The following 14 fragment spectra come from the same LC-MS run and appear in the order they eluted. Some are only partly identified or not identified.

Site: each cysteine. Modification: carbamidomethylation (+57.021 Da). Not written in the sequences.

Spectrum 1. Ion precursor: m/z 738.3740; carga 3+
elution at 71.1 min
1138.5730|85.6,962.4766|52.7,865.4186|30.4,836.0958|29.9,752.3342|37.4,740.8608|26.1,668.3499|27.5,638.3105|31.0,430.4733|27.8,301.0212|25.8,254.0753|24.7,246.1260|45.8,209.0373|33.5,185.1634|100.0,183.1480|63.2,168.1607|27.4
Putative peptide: VICLSTDKAVYPINAMGMTK picked at isotope +1, probability 0.60; none of these, probability 0.40
Peak assignments:
y6+ 638.3105
y7+ 752.3342
y8+ 865.4186
y9+ 962.4766
a2+ 185.1634

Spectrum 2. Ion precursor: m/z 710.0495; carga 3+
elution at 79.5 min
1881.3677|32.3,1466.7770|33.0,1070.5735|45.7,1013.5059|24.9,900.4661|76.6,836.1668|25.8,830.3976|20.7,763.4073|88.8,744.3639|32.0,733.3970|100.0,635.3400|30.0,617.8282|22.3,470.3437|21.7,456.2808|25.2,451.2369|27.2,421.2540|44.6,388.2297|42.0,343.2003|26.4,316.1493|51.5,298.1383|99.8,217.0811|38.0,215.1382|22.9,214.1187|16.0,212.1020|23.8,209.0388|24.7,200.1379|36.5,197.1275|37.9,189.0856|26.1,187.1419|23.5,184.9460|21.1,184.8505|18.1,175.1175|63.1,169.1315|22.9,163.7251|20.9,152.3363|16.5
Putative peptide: DTVFAKPVAQGLHGLGDVFR picked at isotope +1, probability 0.90
Peak assignments:
y1+ 175.1175
y3+ 421.2540
y7+ 763.4073
y8+ 900.4661
y10+ 1070.5735
y12++ 635.3400
y14++ 733.3970
b2+ 217.0811
b3+ 316.1493
b3-H2O+ 298.1383
a2+ 189.0856
internal PV-CO 169.1315
internal PV 197.1275
internal AK 200.1379

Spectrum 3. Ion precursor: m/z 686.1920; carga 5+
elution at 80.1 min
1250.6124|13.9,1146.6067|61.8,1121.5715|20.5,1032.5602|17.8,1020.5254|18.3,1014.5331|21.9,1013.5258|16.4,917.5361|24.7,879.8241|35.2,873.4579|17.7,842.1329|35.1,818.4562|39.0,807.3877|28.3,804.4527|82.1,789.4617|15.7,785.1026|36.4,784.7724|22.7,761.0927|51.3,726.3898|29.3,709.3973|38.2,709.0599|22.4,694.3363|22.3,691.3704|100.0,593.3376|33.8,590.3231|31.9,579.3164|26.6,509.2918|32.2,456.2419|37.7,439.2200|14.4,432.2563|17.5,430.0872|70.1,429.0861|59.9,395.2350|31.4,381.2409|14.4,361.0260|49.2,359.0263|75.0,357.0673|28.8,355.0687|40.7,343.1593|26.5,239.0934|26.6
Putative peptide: APKPAQPVLATAGVAVAAADRPLKDLDRPTFLR picked at isotope +1, probability 0.80; none of these, probability 0.20
Peak assignments:
y8++ 509.2918
y19+++ 709.0599
y21+++ 761.0927
y22+++ 784.7724
y23+++ 818.4562
y24+++ 842.1329
b6+ 593.3376
b8+ 789.4617
b8++ 395.2350
b27+++ 879.8241
y19+++ isotope 709.3973
y22+++ isotope 785.1026

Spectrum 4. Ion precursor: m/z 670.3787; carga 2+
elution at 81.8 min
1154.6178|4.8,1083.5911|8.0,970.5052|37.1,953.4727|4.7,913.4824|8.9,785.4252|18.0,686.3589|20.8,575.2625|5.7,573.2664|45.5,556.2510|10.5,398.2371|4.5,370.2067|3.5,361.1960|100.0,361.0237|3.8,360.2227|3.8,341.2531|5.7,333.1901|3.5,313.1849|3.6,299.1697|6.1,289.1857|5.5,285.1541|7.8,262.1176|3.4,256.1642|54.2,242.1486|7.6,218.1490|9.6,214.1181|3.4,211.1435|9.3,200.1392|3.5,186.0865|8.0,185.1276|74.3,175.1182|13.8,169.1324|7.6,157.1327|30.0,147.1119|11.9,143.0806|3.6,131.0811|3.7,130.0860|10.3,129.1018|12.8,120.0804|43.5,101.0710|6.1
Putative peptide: LAALGQVLPDWR picked at isotope +1, probability 0.99
Peak assignments:
y1+ 175.1182
y2+ 361.1960
y5+ 686.3589
y6+ 785.4252
y7+ 913.4824
y8+ 970.5052
y9+ 1083.5911
y10+ 1154.6178
b2+ 185.1276
b3+ 256.1642
y4-NH3+ 556.2510
y8-NH3+ 953.4727
a2+ 157.1327
internal AA 143.0806
internal GQ 186.0865
internal LP 211.1435
internal ALG 242.1486
internal GQV 285.1541
internal LGQ 299.1697
internal AALG 313.1849
internal ALGQ 370.2067
internal LGQV 398.2371
imm Q 101.0710

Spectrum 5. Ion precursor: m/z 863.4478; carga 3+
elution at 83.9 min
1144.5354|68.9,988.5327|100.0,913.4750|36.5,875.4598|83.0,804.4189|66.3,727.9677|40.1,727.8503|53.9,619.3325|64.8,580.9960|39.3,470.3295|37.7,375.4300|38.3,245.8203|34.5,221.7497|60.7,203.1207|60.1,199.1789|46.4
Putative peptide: MVSQGRPCVEILTQLASTQEALR picked at isotope +1, probability 0.60; none of these, probability 0.40
Peak assignments:
y7+ 804.4189
y8+ 875.4598
y9+ 988.5327
b10+ 1144.5354
b13-NH3++ 727.8503
a2+ 203.1207

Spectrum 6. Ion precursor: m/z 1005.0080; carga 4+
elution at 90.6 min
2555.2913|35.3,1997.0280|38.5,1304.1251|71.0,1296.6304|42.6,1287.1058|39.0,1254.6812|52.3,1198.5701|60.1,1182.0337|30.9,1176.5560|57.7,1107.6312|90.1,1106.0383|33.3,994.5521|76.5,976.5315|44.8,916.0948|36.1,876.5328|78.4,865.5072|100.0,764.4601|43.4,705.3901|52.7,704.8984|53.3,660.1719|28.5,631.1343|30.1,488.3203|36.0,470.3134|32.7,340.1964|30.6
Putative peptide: QERPSTLTQQQLDQDRNQAGTPNPGFLETYLTLVR picked at isotope +2, probability 0.55; none of these, probability 0.45
Peak assignments:
y4+ 488.3203
y6+ 764.4601
y7+ 865.5072
y8+ 994.5521
y9+ 1107.6312
y10+ 1254.6812
y12++ 704.8984
b21++ 1198.5701
b23++ 1304.1251
b31+++ 1176.5560
y4-H2O+ 470.3134
y8-H2O+ 976.5315

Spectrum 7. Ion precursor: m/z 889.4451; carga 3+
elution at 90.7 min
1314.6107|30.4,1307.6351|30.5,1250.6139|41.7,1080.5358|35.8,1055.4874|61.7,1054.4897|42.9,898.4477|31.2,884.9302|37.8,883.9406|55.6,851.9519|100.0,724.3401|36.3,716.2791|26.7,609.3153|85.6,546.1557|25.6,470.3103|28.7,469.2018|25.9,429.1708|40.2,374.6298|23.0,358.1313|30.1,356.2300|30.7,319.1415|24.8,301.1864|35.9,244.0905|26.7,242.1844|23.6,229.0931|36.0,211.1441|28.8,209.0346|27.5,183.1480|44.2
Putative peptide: IKNNEAIDPLIEM[Oxidation]LSDKDWFTR picked at isotope +2, probability 0.90
Peak assignments:
y4+ 609.3153
y5+ 724.3401
y8+ 1054.4897
y10+ 1314.6107
y14++ 883.9406
b2+ 242.1844
b3+ 356.2300
b8+ 898.4477
y10-CH4SO+ 1250.6139
internal NNEA 429.1708
y8+ isotope 1055.4874

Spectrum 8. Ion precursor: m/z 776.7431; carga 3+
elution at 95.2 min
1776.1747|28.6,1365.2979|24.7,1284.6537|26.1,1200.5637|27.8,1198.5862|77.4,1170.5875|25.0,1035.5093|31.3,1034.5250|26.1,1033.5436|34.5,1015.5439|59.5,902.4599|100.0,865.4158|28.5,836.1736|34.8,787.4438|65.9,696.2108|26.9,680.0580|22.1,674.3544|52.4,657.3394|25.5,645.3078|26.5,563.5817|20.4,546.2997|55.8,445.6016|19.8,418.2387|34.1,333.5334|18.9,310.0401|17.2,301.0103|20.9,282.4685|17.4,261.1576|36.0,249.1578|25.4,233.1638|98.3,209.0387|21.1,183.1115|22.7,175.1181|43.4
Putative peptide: FLFGERN[Deamidated]GIYIIDLQQTAAR picked at isotope +2, probability 0.90
Peak assignments:
y1+ 175.1181
y4+ 418.2387
y5+ 546.2997
y6+ 674.3544
y7+ 787.4438
y8+ 902.4599
y9+ 1015.5439
y18++ 1033.5436
b2+ 261.1576
b7+ 865.4158
b9+ 1035.5093
b10+ 1198.5862
y6-NH3+ 657.3394
a2+ 233.1638
a10+ 1170.5875

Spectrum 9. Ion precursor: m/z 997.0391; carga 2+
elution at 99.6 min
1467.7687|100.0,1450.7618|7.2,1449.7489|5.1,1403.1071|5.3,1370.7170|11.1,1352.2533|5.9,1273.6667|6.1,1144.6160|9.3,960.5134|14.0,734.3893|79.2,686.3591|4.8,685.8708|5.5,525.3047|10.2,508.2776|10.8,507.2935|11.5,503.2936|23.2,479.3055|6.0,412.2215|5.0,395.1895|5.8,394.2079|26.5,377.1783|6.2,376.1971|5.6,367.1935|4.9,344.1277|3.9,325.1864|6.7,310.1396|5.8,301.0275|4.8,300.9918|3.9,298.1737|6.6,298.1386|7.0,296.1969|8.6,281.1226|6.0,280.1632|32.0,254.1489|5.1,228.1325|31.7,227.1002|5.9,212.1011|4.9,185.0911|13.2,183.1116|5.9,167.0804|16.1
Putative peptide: LNPSLPPEAISAAIDQLSR picked at isotope +1, probability 0.99
Peak assignments:
y4+ 503.2936
y9+ 960.5134
y11+ 1144.6160
y12+ 1273.6667
y13+ 1370.7170
y13++ 685.8708
y14+ 1467.7687
y14++ 734.3893
b2+ 228.1325
b3+ 325.1864
b4+ 412.2215
b5+ 525.3047
y14-H2O+ 1449.7489
y14-NH3+ 1450.7618
b4-H2O+ 394.2079
b4-NH3+ 395.1895
b5-H2O+ 507.2935
b5-NH3+ 508.2776
internal PS-H2O 167.0804
internal PS 185.0911
internal NP 212.1011
internal PE 227.1002
internal PSL-H2O 280.1632
internal PEA 298.1386
internal PSL 298.1737

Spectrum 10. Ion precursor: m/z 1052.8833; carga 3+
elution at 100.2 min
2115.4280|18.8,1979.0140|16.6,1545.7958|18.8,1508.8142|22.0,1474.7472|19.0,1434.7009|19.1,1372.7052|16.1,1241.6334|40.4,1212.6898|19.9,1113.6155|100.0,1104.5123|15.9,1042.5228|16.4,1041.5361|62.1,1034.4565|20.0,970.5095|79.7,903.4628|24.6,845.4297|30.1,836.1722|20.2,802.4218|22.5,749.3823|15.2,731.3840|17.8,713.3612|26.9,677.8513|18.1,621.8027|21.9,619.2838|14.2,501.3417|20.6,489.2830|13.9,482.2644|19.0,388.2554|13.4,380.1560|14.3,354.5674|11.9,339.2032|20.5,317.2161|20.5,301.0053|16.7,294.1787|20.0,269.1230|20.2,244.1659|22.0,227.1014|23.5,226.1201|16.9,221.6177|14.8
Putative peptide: KPQLFCAPGNAGIAALATCVPITADDIAGLK picked at isotope +3, probability 0.90
Peak assignments:
y3+ 317.2161
y4+ 388.2554
y5+ 501.3417
y7+ 731.3840
y8+ 802.4218
y9+ 903.4628
y11+ 1113.6155
y12+ 1212.6898
y13+ 1372.7052
b7+ 845.4297
b12+ 1241.6334
b13++ 677.8513
b14++ 713.3612
internal PGN 269.1230
internal PQL 339.2032

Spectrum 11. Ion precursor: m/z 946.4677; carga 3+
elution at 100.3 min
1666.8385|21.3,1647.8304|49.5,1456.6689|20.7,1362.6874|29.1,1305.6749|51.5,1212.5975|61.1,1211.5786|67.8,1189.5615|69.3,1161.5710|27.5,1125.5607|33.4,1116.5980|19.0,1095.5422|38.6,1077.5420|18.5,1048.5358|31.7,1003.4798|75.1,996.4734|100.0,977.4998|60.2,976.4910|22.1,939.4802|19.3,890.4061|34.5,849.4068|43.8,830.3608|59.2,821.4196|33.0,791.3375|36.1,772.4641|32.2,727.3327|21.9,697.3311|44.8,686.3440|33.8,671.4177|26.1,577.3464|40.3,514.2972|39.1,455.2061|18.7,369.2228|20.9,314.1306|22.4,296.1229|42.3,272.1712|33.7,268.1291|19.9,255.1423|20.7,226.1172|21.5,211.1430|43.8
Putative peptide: RTDVGM[Oxidation]DVLWPSTGPLVFYGDELPR picked at isotope +1, probability 0.99
Peak assignments:
y2+ 272.1712
y4+ 514.2972
y6+ 686.3440
y7+ 849.4068
y8+ 996.4734
y9+ 1095.5422
y11+ 1305.6749
y12+ 1362.6874
y15+ 1647.8304
b7+ 791.3375
b8+ 890.4061
b9+ 1003.4798
b10+ 1189.5615
y2-NH3+ 255.1423
y9-H2O+ 1077.5420
b7-CH4SO+ 727.3327
b9-CH4SO+ 939.4802
b10-CH4SO+ 1125.5607
b13-H2O+ 1456.6689
a10+ 1161.5710
internal PL 211.1430

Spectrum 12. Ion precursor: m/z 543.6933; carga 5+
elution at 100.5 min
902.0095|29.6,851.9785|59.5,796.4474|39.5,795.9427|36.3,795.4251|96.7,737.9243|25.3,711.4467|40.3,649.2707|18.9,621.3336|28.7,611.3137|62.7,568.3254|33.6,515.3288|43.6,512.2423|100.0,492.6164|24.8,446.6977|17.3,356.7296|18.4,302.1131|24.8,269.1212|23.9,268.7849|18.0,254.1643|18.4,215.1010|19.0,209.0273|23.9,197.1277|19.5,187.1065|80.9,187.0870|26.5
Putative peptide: ERPEVWDVLDEVIREHPVLLNR picked at isotope +1, probability 0.90
Peak assignments:
y4+ 515.3288
y6+ 711.4467
y12++ 737.9243
y13++ 795.4251
y14++ 851.9785
y14+++ 568.3254
b4+ 512.2423
b5+ 611.3137
b2-NH3+ 269.1212
internal DV-CO 187.1065
internal PV 197.1277
internal DV 215.1010
internal WD 302.1131

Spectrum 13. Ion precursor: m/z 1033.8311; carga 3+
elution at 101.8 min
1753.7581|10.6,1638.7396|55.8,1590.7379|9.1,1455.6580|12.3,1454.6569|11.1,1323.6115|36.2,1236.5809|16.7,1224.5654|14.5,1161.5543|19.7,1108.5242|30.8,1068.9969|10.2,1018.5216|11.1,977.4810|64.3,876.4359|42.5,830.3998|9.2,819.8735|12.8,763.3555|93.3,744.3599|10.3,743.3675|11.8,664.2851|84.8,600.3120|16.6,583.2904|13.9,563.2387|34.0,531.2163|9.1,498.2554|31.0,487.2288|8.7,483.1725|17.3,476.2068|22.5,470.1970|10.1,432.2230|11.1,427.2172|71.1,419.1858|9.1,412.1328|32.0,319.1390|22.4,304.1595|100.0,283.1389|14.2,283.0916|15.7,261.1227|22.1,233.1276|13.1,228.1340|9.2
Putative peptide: GFNIESLSVAP[Oxidation]TLDPSMSQMTIVTSGDER picked at isotope +1, probability 0.90
Peak assignments:
y2+ 304.1595
y3+ 419.1858
y4+ 476.2068
y5+ 563.2387
y6+ 664.2851
y7+ 763.3555
y8+ 876.4359
y9+ 977.4810
y10+ 1108.5242
y11+ 1236.5809
y12+ 1323.6115
y13+ 1454.6569
y15+ 1638.7396
y15++ 819.8735
y16+ 1753.7581
b3+ 319.1390
b4+ 432.2230
b10+ 1018.5216
b7-H2O+ 743.3675
b7-NH3+ 744.3599
b8-H2O+ 830.3998
internal NI 228.1340
internal TLDP 427.2172
internal PSMSQ 531.2163
y13+ isotope 1455.6580

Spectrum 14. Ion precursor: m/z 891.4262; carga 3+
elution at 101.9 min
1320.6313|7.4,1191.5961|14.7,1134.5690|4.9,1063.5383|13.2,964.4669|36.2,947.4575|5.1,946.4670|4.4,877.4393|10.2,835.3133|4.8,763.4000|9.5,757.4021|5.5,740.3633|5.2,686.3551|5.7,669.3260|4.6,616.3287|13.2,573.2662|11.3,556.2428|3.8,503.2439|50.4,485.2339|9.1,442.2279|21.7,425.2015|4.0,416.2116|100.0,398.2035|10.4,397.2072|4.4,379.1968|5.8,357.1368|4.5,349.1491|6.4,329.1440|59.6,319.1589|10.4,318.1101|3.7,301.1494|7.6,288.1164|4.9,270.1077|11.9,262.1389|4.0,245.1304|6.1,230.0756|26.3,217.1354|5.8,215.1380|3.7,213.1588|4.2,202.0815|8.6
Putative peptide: NDVLMLASSGTGGM[Oxidation]EGAVSNFLSPGDK picked at isotope +2, probability 0.90
Peak assignments:
y2+ 262.1389
y3+ 319.1589
y4+ 416.2116
y5+ 503.2439
y6+ 616.3287
y7+ 763.4000
y8+ 877.4393
y9+ 964.4669
y10+ 1063.5383
y11+ 1134.5690
y12+ 1191.5961
y13+ 1320.6313
b2+ 230.0756
b3+ 329.1440
b4+ 442.2279
b5+ 573.2662
b6+ 686.3551
y4-H2O+ 398.2035
y5-H2O+ 485.2339
y9-H2O+ 946.4670
b4-NH3+ 425.2015
b5-NH3+ 556.2428
b6-NH3+ 669.3260
b7-NH3+ 740.3633
a2+ 202.0815
a3+ 301.1494
internal VL 213.1588
internal LM-CO 217.1354
internal LM 245.1304
internal PGD 270.1077
internal SNF 349.1491
internal SPGD 357.1368

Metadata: The material is from Nitrospira moscoviensis. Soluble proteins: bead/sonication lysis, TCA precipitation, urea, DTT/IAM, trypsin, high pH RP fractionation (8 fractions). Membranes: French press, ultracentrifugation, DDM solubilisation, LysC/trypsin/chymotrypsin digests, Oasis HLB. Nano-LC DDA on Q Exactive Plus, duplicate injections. Experimental condition: run type: fraction series; strain: M-1; genome: NZ_CP011801.1; material: cells; medium: NOB mineral salts medium with nitrite; setting: membrane bioreactor, steady state; extract: soluble protein fraction, high pH reversed-phase fractionated; fraction: high pH fraction 7. The proteins were cleaved with trypsin.